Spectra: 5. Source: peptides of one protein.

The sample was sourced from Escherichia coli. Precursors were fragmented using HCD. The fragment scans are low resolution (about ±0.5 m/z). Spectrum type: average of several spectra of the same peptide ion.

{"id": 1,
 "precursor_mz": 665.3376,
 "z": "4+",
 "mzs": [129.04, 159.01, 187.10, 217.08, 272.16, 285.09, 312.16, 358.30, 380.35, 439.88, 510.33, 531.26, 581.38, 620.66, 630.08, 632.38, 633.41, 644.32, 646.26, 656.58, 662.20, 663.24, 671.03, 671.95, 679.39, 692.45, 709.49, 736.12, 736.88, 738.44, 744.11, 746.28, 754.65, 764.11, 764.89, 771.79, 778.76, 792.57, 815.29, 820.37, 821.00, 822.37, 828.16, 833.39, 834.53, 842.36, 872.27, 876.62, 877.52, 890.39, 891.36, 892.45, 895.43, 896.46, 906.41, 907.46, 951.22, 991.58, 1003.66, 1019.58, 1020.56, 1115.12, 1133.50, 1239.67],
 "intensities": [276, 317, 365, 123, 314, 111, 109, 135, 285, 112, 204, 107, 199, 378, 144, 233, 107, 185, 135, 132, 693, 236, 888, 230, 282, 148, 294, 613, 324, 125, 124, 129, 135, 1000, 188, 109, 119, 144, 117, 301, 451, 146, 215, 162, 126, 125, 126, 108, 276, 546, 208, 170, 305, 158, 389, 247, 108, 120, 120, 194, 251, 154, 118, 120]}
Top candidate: HM[Oxidation]YTIPFLLWTSEKWQATHPR (0.99)
Fragment annotation:
159.01	imm(W)
272.16	y2
285.09	b2
380.35	b6^2+
510.33	y4 or b8^2+
531.26	b4-H2O
581.38	y5
620.66	y10^2+
644.32	b5-H2O
662.20	b5
663.24	b5 isotope
671.03	y11^2+
709.49	y6
764.11	y12^2+
820.37	y13^2+
895.43	y7
896.46	y7 isotope
906.41	b7
907.46	b7 isotope
1019.58	b8
1239.67	y10

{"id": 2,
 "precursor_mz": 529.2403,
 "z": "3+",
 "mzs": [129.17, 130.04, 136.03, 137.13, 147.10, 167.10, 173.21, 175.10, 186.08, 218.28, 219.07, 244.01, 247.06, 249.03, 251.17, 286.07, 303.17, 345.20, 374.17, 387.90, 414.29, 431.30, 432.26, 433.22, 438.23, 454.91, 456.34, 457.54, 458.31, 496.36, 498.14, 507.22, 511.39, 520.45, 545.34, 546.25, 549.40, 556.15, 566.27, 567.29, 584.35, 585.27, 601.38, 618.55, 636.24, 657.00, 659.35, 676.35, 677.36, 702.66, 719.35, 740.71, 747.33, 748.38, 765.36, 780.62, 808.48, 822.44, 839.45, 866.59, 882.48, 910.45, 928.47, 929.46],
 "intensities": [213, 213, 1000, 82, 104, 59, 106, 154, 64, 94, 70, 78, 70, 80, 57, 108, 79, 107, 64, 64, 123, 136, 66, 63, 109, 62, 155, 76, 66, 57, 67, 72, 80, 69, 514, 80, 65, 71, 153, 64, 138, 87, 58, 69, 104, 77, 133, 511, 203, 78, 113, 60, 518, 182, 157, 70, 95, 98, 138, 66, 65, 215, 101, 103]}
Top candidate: Q[Gln->pyro-Glu]TDKQYYMNQQR (0.99)
Fragment annotation:
136.03	imm(Y)
175.10	y1
303.17	y2
374.17	b6^2+
414.29	y3-NH3
431.30	y3
438.23	b4-H2O
545.34	y4
546.25	y4 isotope
584.35	b5
659.35	y5-NH3
676.35	y5
677.36	y5 isotope
747.33	b6
748.38	b6 isotope
822.44	y6-NH3
839.45	y6
910.45	b7

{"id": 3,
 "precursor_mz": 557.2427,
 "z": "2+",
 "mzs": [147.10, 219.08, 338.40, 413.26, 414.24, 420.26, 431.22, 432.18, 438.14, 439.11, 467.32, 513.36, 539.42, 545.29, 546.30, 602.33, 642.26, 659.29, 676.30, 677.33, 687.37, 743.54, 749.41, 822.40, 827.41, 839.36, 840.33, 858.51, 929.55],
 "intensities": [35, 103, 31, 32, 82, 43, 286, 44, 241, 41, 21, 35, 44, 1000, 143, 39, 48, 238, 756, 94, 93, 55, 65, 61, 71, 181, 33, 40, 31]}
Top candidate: Q[Gln->pyro-Glu]YYMNQQR (0.99)
Fragment annotation:
413.26	y3-H2O
414.24	y3-NH3
431.22	y3
432.18	y3 isotope
438.14	b3
439.11	b3 isotope
545.29	y4
546.30	y4 isotope
659.29	y5-NH3
676.30	y5
677.33	y5 isotope
822.40	y6-NH3
839.36	y6
840.33	y6 isotope

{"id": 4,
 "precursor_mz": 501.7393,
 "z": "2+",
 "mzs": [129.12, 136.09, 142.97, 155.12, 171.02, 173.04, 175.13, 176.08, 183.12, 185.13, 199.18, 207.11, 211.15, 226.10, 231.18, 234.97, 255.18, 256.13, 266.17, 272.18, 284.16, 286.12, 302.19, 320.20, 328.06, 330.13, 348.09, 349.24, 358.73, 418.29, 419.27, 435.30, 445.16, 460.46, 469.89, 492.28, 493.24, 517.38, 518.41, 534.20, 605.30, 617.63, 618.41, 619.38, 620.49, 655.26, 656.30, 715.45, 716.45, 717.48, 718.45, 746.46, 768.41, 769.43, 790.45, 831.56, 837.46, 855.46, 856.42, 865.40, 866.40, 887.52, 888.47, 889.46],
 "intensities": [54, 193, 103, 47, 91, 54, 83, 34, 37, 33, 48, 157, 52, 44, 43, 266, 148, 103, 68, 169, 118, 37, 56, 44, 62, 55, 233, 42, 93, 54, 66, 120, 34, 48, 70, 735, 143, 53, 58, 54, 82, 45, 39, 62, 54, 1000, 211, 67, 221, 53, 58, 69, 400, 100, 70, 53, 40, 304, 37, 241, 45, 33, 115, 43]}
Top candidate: M[Oxidation]SLYGYPR (0.99)
Fragment annotation:
136.09	imm(Y)
175.13	y1
207.11	a2
234.97	b2
255.18	y2-NH3
272.18	y2
320.20	a3
330.13	b3-H2O
348.09	b3
418.29	y3-NH3
435.30	y3
492.28	y4
655.26	y5
656.30	y5 isotope
768.41	y6
769.43	y6 isotope
837.46	y7-H2O
855.46	y7
856.42	y7 isotope

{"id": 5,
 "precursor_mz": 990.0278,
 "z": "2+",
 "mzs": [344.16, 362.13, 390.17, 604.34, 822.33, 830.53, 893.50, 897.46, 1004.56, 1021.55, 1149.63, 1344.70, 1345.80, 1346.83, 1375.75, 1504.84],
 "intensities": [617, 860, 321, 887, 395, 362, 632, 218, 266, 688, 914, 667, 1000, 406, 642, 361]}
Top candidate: PYTIEILQQALTFANEK (0.99)
Fragment annotation:
344.16	b3-H2O
362.13	b3
390.17	y3
604.34	b5
822.33	y7
830.53	b7
893.50	y8
1004.56	y9-NH3
1021.55	y9
1149.63	y10
1375.75	y12
1504.84	y13

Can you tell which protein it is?
Phosphoethanolamine transferase EptC (eptC, P0CB39).

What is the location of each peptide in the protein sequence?
MSLYGYPR (252-259), PYTIEILQQALTFANEK (286-302), QTDKQYYMNQQR (346-357), QYYMNQQR (350-357), HMYTIPFLLWTSEKWQATHPR (485-505).

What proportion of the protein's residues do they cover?
Coverage = 58/577 residues = 10%.